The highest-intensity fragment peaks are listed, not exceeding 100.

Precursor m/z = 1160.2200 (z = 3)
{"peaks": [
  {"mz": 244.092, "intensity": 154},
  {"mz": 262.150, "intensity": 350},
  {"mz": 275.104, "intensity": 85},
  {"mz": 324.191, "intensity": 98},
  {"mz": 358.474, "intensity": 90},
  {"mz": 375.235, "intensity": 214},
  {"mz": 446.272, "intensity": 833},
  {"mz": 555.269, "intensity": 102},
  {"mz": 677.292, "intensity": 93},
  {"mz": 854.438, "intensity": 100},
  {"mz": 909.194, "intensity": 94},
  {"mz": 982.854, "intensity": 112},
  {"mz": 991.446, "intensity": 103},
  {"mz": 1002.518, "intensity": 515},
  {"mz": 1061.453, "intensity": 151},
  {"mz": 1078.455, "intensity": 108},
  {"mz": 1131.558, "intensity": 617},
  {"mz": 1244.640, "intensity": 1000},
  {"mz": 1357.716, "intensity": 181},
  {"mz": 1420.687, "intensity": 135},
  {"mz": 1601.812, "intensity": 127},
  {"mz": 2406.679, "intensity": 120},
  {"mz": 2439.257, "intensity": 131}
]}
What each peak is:
- 1244.640: y11
- 446.272: y4
- 1131.558: y10
- 1002.518: y9
- 262.150: y2
- 375.235: y3
- 1357.716: y12
- 244.092: int. EN
- 1061.453: b9-NH3
- 1078.455: b9
- 275.104: b2-H2O
Sequence: EYQENSDIVSDSPVWQDQILENEEAIALSR with an M+1 precursor (85%); else other (15%)
Mods: none
Chemical formula: C149H229N39O57
Theoretical neutral mass: 3476.6220 Da
Intensity explained: 76%
Bonds covered: 8 of 29
Protein match: Rab proteins geranylgeranyltransferase component A 1 (CHM, P24386)
Residues: 61-90
Observed mass: 3477.638 Da (M+1 peak)
Residues whose order the peaks leave open: E1-V9, S10-Q18, N22-I26, S29-R30

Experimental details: This one is from Homo sapiens. Sample details: material: cultured cells; medium: RPMI 1640 with 10% fetal calf serum. Peptides were generated by digestion with trypsin. The fragments were produced by HCD.